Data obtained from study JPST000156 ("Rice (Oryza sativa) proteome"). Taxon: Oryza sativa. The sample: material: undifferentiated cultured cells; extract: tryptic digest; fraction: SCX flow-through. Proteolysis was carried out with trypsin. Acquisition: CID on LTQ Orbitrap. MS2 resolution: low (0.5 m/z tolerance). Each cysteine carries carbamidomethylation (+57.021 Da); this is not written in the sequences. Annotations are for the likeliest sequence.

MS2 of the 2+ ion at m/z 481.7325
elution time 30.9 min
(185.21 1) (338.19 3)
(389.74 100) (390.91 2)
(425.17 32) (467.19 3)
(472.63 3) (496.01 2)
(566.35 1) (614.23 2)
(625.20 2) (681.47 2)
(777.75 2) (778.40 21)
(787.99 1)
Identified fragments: y2+ +YR (338.19), y3+ +E (467.19), y6+ +PDV (778.40), y6++ (389.74), y7++ +A (425.17), b6+ (625.20), parent-H2O++ (472.63)
Proposed sequence: [+42.0106]-AAPDVEYR
Assignment confidence: 99%
PTMs: acetylation on the N-terminus
Monoisotopic mass: 961.4505 Da
Matched intensity: 93%
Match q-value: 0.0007
Precursor neutral mass: 961.450 Da
Order not fixed by the main ion series: P3-V5, Y7-R8